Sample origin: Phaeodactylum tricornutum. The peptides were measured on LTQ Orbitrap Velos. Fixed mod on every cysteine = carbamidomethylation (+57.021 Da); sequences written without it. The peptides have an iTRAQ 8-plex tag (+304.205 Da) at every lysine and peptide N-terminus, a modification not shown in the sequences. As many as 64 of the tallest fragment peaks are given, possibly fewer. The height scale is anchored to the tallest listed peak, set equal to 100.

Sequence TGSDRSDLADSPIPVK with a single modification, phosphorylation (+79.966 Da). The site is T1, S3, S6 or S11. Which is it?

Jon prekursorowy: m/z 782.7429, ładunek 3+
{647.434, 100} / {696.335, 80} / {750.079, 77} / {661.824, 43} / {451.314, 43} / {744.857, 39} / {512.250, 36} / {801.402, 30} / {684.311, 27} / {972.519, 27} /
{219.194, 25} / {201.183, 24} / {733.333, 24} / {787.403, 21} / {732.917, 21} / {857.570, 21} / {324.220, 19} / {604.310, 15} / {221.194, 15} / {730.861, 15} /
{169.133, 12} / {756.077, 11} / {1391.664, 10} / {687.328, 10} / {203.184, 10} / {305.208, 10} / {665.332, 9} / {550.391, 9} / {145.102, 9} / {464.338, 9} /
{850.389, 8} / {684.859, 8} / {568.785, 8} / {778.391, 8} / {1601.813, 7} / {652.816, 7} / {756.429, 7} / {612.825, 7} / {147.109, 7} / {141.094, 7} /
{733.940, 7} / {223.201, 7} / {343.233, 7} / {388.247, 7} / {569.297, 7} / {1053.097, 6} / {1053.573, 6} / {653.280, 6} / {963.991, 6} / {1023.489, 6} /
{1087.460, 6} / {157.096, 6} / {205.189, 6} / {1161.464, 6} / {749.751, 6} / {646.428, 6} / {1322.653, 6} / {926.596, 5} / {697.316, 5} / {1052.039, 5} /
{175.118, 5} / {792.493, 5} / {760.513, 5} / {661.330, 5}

The residue carrying it is S11: TGSDRSDLADS[+79.9663]PIPVK. On the basis of b7^2+ at 512.250, b9^2+ at 604.310 and b10^2+ at 661.824, the site that fits is S11, not S6. A modification at S11 accounts for b7^2+ at 512.250, b9^2+ at 604.310 and b10^2+ at 661.824, whereas one at S3 does not. Fits S11, not T1: b7^2+ at 512.250, b9^2+ at 604.310 and b10^2+ at 661.824.

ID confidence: 0.99
What each peak is: 451.314 = y1 | 647.434 = y3 | 324.220 = y3^2+ | 760.513 = y4 | 857.570 = y5 | 665.332 = b4 | 1023.489 = b7 | 512.250 = b7^2+ | 568.785 = b8^2+ | 604.310 = b9^2+ | 1322.653 = b10 | 661.824 = b10^2+ | 850.389 = b13^2+ | 926.596 = y6-H3PO4 | 652.816 = b10-H2O^2+ | 1391.664 = b11-H3PO4 | 696.335 = b11-H3PO4^2+ | 744.857 = b12-H3PO4^2+ | 801.402 = b13-H3PO4^2+ | 750.079 = p-H3PO4^3+ | 305.208 = whole tag | 569.297 = b8^2+ iso1